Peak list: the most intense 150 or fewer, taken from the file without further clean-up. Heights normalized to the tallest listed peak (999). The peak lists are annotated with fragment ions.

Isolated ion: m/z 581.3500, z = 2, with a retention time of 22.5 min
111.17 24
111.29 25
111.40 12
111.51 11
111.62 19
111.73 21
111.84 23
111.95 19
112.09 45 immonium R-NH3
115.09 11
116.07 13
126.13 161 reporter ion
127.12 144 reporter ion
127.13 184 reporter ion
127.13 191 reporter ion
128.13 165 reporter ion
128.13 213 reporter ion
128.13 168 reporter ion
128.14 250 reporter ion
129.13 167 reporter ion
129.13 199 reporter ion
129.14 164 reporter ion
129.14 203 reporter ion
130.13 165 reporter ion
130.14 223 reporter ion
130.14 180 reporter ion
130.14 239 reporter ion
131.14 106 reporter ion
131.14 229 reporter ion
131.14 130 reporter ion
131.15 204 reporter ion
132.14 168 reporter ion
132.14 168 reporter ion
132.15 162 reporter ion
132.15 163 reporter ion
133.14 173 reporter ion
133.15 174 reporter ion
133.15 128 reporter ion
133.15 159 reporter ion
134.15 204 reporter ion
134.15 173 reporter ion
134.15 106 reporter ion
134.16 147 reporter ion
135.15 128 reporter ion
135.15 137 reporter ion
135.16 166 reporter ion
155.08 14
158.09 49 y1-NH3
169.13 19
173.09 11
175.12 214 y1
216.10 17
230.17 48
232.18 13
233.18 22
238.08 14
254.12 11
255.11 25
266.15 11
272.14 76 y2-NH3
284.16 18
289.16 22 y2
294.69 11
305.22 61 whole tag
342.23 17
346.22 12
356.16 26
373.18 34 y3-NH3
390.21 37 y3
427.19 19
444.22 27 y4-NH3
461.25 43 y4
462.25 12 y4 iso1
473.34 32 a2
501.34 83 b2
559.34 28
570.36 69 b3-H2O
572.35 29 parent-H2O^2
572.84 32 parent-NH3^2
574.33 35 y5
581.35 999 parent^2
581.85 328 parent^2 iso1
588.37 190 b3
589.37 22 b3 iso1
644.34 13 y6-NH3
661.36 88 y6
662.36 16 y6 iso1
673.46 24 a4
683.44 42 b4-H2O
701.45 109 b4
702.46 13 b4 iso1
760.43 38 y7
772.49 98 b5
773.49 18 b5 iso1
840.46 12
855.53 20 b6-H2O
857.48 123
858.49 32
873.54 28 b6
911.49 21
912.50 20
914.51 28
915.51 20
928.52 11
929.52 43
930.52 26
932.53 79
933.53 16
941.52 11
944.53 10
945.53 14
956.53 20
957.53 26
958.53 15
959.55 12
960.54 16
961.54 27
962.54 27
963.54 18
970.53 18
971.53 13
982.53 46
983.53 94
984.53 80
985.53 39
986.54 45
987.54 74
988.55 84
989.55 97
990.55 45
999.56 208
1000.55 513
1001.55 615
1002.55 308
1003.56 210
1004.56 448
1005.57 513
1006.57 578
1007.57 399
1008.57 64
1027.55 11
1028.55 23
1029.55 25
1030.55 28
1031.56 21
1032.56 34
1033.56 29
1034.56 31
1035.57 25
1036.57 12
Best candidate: [TMTpro]-PVSIATNR (very strong)
Modified residues: a TMTpro tag on the N-terminus; Monoisotopic mass: 1160.6838 Da; Matched intensity: 60%; Neutral mass: 1160.685 Da; Residues the ladder does not order: none

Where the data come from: Species sampled: Homo sapiens. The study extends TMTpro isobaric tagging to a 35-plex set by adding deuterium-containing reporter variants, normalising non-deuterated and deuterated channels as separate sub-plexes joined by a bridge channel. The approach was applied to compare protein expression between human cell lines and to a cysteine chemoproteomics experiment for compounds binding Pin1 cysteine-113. Conditions of this sample: material: cells. Proteolysis was carried out with trypsin. MS2 fragmentation method: HCD.